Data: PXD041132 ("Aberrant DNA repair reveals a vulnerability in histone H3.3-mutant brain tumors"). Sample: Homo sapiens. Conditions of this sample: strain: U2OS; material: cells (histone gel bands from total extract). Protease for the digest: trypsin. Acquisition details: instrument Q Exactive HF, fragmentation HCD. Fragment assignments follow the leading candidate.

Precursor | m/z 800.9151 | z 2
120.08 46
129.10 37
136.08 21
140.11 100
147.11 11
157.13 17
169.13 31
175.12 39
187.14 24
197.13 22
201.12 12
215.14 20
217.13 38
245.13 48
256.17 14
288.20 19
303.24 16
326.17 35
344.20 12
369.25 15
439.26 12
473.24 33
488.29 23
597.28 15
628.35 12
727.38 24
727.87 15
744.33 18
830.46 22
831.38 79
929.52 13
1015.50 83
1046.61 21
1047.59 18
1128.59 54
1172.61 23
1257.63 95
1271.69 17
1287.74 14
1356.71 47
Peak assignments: 175.12 (y(1) +R); 597.28 (y(4) +YMQ); 831.38 (y(6) +SF); 1015.50 (y(7) +K[Propionyl]); 1128.59 (y(8) +I); 1257.63 (y(9) +E); 1356.71 (y(10) +V); 727.38 (y(11)++ +P); 245.13 (b(2) +FP); 344.20 (b(3) +V); 473.24 (b(4) +E); 217.13 (a(2)); 169.13 (int PV-CO); 197.13 (int PV); 326.17 (int PVE); 439.26 (int PVEI); 120.08 (immonium F); 136.08 (immonium Y)
Proposed peptides:
- FPVEIK[Propionyl]SFYMQR: 0.90
PTMs: propionylation on K6; Formula: C76H113N17O19S; Error: +2.3 ppm; Cleavages seen: 8 of 11; Protein match: Asparagine--tRNA ligase, cytoplasmic (NARS1, O43776); Residues: 440-451; Protein's organism: Homo sapiens; Observed mass: 1599.816 Da; Order not fixed by the main ion series: S7-F8, Y9-Q11